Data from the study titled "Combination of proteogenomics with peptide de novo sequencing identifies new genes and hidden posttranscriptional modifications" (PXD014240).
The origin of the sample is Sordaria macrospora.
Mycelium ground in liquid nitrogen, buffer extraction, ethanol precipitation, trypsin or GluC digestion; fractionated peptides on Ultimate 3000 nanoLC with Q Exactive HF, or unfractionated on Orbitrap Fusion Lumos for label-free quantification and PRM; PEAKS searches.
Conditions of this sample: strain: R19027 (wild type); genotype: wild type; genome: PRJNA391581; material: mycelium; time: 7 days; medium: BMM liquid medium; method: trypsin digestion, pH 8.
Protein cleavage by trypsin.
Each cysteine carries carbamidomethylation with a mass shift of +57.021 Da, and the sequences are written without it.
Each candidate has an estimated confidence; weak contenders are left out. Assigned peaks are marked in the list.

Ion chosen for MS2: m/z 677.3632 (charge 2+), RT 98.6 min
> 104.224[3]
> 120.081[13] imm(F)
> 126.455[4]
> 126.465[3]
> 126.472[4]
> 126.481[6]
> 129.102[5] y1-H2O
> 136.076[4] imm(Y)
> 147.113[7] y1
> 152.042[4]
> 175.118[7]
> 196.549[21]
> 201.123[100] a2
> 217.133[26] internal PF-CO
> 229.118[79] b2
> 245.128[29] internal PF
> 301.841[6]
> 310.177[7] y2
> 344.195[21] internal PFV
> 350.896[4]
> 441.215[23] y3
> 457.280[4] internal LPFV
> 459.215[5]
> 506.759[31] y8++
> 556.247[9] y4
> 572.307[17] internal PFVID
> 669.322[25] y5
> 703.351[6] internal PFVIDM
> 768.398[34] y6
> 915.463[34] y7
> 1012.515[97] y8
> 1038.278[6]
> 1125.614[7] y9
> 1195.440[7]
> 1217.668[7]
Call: DILPFVIDMYK (prob. 99%)
Calculated monoisotopic mass: 1352.7050 Da | Explained intensity: 87% | Backbone bonds with an ion: 9 of 10 | Protein match: Uncharacterized protein (SMACR_09424, A0A8S8ZDE6) | Protein's organism: Sordaria macrospora